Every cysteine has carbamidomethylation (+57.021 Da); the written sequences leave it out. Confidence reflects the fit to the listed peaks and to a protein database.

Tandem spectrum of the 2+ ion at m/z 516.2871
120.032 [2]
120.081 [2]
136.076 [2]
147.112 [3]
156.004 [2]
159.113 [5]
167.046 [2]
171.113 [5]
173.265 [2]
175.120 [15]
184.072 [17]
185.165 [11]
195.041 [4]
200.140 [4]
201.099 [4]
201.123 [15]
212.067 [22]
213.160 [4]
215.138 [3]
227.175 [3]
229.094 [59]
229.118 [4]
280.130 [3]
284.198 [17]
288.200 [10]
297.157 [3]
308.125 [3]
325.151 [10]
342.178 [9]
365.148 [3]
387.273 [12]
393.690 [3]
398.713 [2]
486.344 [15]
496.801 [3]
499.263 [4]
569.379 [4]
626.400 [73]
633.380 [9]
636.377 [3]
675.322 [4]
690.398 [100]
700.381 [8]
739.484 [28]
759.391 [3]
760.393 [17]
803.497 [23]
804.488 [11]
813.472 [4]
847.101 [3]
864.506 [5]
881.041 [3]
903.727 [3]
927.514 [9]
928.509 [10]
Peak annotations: {"y6+": 690.40, "y6-CH4SO+": 626.40, "b2+": 229.09, "y7-CH4SO+": 739.48, "b2-NH3+": 212.07, "y1+": 175.12, "y4+": 486.34, "y3+": 387.27, "int. VI-CO": 185.17, "b3-NH3+": 325.15, "y2+": 288.20, "b3+": 342.18, "y5+": 633.38, "int. IG": 171.11, "a2+": 201.10, "int. VI": 213.16, "y5-CH4SO+": 569.38}
Proposed sequence: NNIGM[+15.9949]VVIR, probability 0.99
Modifications: oxidation on M5; Chemical formula: C43H78N14O13S; Calculated monoisotopic mass: 1030.5594 Da; Mass error: +0.3 ppm; Bonds covered: 7 of 8; Protein's organism: Spodoptera frugiperda; Stretches of unproven order: none

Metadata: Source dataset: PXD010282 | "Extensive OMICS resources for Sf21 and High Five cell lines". Species listed for the study: Spodoptera frugiperda and Trichoplusia ni. Experimental condition: strain: High Five; material: cells; extract: tryptic peptides, high pH reversed-phase prefractionated; method: MaxQuant Andromeda peak list, HCD FTMS. Digestion of the proteins employed trypsin. Note that fragments of known charge are reported as if singly charged.